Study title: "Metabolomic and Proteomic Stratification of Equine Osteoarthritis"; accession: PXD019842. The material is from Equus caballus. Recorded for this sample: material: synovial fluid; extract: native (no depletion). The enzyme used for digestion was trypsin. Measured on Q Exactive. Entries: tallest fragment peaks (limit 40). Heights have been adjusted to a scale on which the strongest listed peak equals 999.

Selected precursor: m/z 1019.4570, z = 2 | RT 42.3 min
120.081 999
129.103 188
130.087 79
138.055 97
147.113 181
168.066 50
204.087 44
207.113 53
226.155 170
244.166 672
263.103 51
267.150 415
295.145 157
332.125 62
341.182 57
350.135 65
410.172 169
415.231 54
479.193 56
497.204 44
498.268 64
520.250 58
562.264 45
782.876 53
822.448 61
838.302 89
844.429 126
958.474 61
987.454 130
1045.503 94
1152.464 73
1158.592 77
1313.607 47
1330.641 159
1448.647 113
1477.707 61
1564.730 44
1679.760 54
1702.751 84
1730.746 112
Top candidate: FFDSFGDLSNPGAVM(ox)GNPK, carrying a sodium ion in place of a proton (+21.982 Da) at an undetermined site, 70%; alternatively FFDSFGDLSNP(ox)GAVMGNPK plus a sodium ion in place of a proton (+21.982 Da), site not determined, 15%
The peaks do not settle the modification site.
Precursor neutral mass: 2036.899 Da
Ions assigned for the leading candidate:
120.081: immonium F
129.103: y1-H2O
130.087: y1-NH3
147.113: y1
226.155: y2-H2O
244.166: y2
263.103: internal FD
267.150: a2
295.145: b2
332.125: internal FDS-H2O
341.182: y3-NH3
350.135: internal FDS
410.172: b3
415.231: y4
479.193: b4-H2O
497.204: b4
498.268: y5-CH4SO
562.264: y5
822.448: y9-CH4SO
838.302: b7
987.454: p-CH4SO 2+
1152.464: b10
1330.641: y14-CH4SO
1477.707: y15-CH4SO
1564.730: y16-CH4SO
1679.760: y17-CH4SO
1730.746: b17-CH4SO